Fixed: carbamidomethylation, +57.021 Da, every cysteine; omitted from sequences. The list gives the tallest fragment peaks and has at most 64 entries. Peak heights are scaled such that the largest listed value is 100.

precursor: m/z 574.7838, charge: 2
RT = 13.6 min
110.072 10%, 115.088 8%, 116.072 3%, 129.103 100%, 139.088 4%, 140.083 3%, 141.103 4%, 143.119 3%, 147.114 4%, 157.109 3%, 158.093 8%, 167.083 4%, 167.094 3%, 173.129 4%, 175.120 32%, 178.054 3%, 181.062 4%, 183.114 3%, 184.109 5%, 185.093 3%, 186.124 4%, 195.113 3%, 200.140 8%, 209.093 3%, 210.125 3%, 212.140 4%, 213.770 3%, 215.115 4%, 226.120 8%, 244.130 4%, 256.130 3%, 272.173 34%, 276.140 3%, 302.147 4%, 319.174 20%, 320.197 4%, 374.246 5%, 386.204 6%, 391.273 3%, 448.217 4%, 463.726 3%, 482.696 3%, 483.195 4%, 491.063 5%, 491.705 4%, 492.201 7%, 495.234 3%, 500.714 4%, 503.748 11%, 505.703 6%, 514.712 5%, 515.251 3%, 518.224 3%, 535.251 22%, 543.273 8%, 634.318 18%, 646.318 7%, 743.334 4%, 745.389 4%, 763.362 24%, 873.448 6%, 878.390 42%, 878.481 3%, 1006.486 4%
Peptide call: not identified

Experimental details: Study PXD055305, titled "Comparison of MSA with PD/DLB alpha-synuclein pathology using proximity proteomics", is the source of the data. The sample material stems from Homo sapiens. Sample details: material: post-mortem brain sections (striatum and midbrain, pooled); extract: streptavidin bead capture of BAR-biotinylated proteins. Digestion was done with trypsin. Instrument: Orbitrap Fusion; fragmentation: HCD.